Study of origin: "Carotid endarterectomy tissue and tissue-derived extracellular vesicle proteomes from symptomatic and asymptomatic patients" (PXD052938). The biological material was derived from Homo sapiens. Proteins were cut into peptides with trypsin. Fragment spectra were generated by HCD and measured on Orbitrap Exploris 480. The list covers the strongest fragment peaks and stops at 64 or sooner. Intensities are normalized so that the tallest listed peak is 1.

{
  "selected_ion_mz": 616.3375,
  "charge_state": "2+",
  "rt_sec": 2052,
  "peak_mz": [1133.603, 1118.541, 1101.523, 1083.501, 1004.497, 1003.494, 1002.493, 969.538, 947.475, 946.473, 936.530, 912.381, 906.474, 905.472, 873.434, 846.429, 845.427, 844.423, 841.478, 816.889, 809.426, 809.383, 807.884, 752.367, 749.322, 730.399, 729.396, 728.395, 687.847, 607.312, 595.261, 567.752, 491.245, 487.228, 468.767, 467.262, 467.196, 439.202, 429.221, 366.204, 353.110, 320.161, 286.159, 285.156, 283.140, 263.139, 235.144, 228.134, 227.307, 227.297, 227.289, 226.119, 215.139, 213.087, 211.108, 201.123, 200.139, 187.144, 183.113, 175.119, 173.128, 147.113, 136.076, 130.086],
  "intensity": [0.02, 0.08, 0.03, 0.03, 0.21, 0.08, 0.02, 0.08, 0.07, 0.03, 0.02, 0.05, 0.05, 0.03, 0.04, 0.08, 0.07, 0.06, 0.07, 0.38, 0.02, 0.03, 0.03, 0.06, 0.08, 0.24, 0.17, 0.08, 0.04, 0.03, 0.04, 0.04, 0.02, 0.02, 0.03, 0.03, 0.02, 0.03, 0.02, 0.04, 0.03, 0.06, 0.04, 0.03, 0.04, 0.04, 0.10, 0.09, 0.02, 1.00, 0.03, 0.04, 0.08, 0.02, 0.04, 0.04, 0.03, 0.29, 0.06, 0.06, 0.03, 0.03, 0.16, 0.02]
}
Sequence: VYGAPQLQVEK (very likely)
Modified residues: none; Calculated mass: 1230.6608 Da; Error: -0.3 ppm; Share of listed intensity explained: 15%; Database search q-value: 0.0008; From protein: Alpha-1,3-mannosyl-glycoprotein 2-beta-N-acetylglucosaminyltransferase (MGAT1, P26572); Protein positions: 362-372; Species: Homo sapiens; Order not shown by the fragments: V1-Y2, P5-L7, Q8-E10
Matched peaks:
- 130.086: y1-NH3
- 136.076: imm(Y)
- 147.113: y1
- 235.144: a2
- 263.139: b2
- 320.161: b3
- 729.396: b7
- 841.478: y7
- 969.538: y9